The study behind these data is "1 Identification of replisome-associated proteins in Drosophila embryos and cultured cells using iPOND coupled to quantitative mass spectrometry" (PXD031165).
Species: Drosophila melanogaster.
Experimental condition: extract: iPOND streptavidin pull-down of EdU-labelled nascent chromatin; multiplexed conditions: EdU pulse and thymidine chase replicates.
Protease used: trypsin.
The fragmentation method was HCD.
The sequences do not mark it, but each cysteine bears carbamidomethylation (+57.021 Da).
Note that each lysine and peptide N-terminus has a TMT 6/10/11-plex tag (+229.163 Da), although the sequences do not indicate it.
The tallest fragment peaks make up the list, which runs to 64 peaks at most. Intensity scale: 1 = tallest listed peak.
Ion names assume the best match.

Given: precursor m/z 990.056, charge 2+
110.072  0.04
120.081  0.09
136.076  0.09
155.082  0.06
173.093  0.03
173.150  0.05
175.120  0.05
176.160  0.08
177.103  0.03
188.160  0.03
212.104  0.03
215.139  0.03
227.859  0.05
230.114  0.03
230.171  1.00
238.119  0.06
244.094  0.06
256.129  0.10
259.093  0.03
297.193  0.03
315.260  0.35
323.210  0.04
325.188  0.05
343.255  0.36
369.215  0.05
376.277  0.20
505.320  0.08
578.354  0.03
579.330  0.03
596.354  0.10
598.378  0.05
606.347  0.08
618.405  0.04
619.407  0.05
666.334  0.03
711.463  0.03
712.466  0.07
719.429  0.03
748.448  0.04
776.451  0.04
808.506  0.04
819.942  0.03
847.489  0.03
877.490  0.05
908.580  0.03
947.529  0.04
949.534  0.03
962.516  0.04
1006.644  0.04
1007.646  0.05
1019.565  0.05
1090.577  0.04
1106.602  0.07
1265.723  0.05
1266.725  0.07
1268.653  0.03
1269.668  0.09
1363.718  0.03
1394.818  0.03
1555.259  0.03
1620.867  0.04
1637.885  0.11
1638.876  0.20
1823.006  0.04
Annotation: 376.277 -> y1; 505.320 -> y2; 618.405 -> y3; 947.529 -> y6; 1268.653 -> y9; 343.255 -> b1; 598.378 -> b4; 711.463 -> b5; 315.260 -> a1; 212.104 -> int SAA-H2O; 230.114 -> int SAA; 238.119 -> int PGT-H2O; 256.129 -> int PGT; 369.215 -> int PGTI; 136.076 -> imm Y; 230.171 -> intact tag
Potential peptides:
- LPGTIYSAAEEIEK	99%
Modifications: only the fixed ones; Elemental formula: C84[13C]8H149N17[15N]2O28; Calculated mass: 1978.1029 Da; Share of listed intensity explained: 51%; Backbone bonds with an ion: 7 of 13; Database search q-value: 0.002; Measured neutral mass: 1978.097 Da